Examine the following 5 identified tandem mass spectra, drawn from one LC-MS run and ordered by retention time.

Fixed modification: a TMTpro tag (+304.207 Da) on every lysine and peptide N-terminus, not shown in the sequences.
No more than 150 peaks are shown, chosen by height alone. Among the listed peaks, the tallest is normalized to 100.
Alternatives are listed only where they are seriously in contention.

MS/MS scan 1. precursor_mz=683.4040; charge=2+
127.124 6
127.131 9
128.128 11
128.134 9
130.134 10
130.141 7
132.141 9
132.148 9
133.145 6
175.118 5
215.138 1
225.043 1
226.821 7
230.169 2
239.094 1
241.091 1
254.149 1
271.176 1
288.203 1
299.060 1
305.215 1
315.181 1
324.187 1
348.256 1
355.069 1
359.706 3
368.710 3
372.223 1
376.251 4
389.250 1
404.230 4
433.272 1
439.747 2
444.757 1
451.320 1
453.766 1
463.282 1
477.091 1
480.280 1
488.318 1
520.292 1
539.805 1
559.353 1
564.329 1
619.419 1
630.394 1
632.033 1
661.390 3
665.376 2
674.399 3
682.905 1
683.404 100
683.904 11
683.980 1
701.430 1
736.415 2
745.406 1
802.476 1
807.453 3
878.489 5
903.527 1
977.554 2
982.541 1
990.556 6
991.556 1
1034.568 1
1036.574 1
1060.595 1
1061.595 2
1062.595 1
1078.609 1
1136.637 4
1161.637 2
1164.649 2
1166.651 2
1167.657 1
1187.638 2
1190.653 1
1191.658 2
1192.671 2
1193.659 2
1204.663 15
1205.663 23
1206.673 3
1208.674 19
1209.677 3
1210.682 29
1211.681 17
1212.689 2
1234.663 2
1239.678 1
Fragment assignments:
y1	175.118
y2	288.203
y3	389.250
y4	488.318
y5	559.353
y6	630.394
y7	701.430
y8	802.476
y9	903.527
y10	990.556
b1	376.251
b2	463.282
b3	564.329
b4	665.376
b5	736.415
b6	807.453
b7	878.489
b8	977.554
b9	1078.609
y2-NH3	271.176
y3-NH3	372.223
b9-H2O	1060.595
a1	348.256
precursor-H2O²⁺	674.399
precursor²⁺	683.404
whole tag	305.215
tag reporter	127.124
tag reporter	127.131
tag reporter	128.128
tag reporter	128.134
tag reporter	130.134
tag reporter	130.141
tag reporter	132.141
tag reporter	132.148
tag reporter	133.145
precursor²⁺+i	683.904
y10+i	991.556
Best candidate: ASTTAAAVTLR [0.99]

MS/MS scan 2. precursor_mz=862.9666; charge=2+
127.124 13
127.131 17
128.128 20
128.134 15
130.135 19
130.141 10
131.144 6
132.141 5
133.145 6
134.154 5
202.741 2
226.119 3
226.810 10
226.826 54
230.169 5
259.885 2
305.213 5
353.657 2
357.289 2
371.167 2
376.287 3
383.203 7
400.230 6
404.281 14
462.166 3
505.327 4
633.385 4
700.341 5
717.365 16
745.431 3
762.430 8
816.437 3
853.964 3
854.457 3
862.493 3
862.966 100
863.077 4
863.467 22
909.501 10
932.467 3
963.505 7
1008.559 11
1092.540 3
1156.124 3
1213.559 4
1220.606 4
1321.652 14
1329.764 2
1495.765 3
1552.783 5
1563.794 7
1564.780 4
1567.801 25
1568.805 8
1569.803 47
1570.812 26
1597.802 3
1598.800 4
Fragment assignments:
y3	400.230
y6	717.365
y7	816.437
y8	963.505
y9	1092.540
y10	1220.606
y11	1321.652
b1	404.281
b2	505.327
b3	633.385
b4	762.430
b5	909.501
b6	1008.559
y3-NH3	383.203
y6-NH3	700.341
a1	376.287
precursor-H2O²⁺	853.964
precursor²⁺	862.966
whole tag	305.213
tag reporter	127.124
tag reporter	127.131
tag reporter	128.128
tag reporter	128.134
tag reporter	130.135
tag reporter	130.141
tag reporter	131.144
tag reporter	132.141
tag reporter	133.145
tag reporter	134.154
precursor²⁺+i	863.467
Best candidate: VTQEFVPGYPQR [0.99]

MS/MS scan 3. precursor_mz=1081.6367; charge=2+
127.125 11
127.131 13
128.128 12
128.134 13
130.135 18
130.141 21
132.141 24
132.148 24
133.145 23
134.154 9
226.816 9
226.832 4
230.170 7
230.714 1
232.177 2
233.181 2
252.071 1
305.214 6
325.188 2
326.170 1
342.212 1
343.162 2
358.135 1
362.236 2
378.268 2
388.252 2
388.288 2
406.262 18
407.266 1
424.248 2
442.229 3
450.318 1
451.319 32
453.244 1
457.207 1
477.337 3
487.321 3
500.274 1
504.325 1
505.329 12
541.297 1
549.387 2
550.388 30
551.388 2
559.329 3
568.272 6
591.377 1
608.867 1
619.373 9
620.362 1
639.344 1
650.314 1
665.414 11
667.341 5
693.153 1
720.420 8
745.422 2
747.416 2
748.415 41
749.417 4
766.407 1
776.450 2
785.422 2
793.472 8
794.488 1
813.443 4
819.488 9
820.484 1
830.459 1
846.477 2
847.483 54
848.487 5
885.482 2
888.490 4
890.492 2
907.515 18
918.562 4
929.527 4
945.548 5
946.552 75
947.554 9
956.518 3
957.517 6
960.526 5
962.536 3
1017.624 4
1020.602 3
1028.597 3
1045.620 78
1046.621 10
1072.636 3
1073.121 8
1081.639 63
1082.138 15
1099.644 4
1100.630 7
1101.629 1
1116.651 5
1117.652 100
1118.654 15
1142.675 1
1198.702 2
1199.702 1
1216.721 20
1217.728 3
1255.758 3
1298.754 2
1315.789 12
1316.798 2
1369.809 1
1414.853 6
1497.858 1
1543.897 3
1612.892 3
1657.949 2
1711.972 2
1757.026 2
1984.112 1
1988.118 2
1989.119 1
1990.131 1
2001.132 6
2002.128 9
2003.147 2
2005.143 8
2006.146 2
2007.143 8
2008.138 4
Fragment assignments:
y1	451.319
y2	550.388
y3	665.414
y4	793.472
y5	907.515
y6	1020.602
y7	1117.652
y7²⁺	559.329
y8	1216.721
y8²⁺	608.867
y9	1315.789
y10	1414.853
y11	1543.897
y12	1657.949
y13	1757.026
b1	406.262
b2	505.329
b3	619.373
b4	748.415
b5	847.483
b6	946.552
b7	1045.620
b8	1142.675
b9	1255.758
b10	1369.809
b11	1497.858
b12	1612.892
y4-NH3	776.450
y5-NH3	890.492
y7-H2O	1099.644
y7-NH3	1100.630
y8-H2O	1198.702
y9-NH3	1298.754
b2-H2O	487.321
b5-NH3	830.459
b6-NH3	929.527
b7-NH3	1028.597
a1	378.268
a2	477.337
a3	591.377
a4	720.420
a5	819.488
a6	918.562
a7	1017.624
precursor-H2O²⁺	1072.636
precursor-NH3²⁺	1073.121
precursor²⁺	1081.639
internal-PIN	325.188
internal-VNE	343.162
internal-NQD	358.135
internal-VNEV	442.229
internal-PINQ	453.244
internal-NQDV	457.207
internal-PINQD	568.272
internal-PINQDV	667.341
whole tag	305.214
tag reporter	127.125
tag reporter	127.131
tag reporter	128.128
tag reporter	128.134
tag reporter	130.135
tag reporter	130.141
tag reporter	132.141
tag reporter	132.148
tag reporter	133.145
tag reporter	134.154
b1+i	407.266
y2+i	551.388
b4+i	749.417
a5+i	820.484
b5+i	848.487
b6+i	947.554
b7+i	1046.621
precursor²⁺+i	1082.138
y7-NH3+i	1101.629
y7+i	1118.654
y8-H2O+i	1199.702
y8+i	1217.728
y9+i	1316.798
Best candidate: TVNEVVVPINQDVK [0.99]

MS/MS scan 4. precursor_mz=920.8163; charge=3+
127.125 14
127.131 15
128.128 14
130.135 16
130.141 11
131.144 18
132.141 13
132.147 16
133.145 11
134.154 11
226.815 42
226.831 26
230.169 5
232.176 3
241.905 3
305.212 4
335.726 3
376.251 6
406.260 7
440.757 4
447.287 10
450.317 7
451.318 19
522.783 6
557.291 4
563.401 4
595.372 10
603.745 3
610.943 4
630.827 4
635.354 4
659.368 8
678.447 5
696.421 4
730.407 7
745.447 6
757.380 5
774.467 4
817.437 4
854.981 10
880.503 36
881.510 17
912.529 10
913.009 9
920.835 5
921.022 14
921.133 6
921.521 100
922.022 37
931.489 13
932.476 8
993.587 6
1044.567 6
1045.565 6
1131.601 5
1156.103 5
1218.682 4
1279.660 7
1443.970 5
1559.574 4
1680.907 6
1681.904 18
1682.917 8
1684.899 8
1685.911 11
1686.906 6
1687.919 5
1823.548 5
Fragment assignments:
y1	451.318
y3	595.372
y4	696.421
y6	880.503
y6²⁺	440.757
y7	993.587
b1	376.251
b2	447.287
b4	659.368
b5	730.407
b6	817.437
b7	931.489
b8	1044.567
b9	1131.601
whole tag	305.212
tag reporter	127.125
tag reporter	127.131
tag reporter	128.128
tag reporter	130.135
tag reporter	130.141
tag reporter	131.144
tag reporter	132.141
tag reporter	132.147
tag reporter	133.145
tag reporter	134.154
y6+i	881.510
b8+i	1045.565
Best candidate: AAPDASNISFM[+15.9949]EVNLPSTGSK [0.99]

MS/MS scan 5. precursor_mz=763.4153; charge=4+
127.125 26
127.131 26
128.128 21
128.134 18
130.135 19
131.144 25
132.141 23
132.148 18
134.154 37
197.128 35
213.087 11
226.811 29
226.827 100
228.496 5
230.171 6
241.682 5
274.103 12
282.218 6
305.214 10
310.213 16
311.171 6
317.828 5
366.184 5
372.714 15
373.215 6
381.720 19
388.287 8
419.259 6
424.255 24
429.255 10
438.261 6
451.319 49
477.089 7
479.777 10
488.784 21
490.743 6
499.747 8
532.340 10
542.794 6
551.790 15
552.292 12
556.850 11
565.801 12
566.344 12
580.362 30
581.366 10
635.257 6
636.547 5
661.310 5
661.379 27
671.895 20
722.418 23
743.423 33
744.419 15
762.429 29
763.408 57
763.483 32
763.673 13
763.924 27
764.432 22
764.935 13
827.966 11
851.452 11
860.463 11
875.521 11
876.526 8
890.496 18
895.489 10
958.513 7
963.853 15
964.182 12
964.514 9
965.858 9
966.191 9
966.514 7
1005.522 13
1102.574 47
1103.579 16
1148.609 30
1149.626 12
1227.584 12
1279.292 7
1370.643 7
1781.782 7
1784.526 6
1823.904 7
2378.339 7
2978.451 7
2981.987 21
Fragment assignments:
y1	451.319
y2	566.344
y4²⁺	556.850
y6²⁺	671.895
y7²⁺	722.418
y10²⁺	895.489
b1	419.259
b2	532.340
b3	661.379
b5	875.521
b8	1148.609
y9-NH3²⁺	851.452
internal-TGD	274.103
whole tag	305.214
tag reporter	127.125
tag reporter	127.131
tag reporter	128.128
tag reporter	128.134
tag reporter	130.135
tag reporter	131.144
tag reporter	132.141
tag reporter	132.148
tag reporter	134.154
b5+i	876.526
Best candidate: NIETLTGDLAQM[+15.9949]TTENKDK [0.99]

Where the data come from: organism=Bdellovibrio bacteriovorus HD100. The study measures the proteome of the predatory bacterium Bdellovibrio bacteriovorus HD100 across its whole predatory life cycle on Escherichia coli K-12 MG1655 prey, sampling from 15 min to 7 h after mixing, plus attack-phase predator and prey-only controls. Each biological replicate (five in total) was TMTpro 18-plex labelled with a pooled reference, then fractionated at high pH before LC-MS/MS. Digestion protease: trypsin. Run on Orbitrap Fusion Lumos.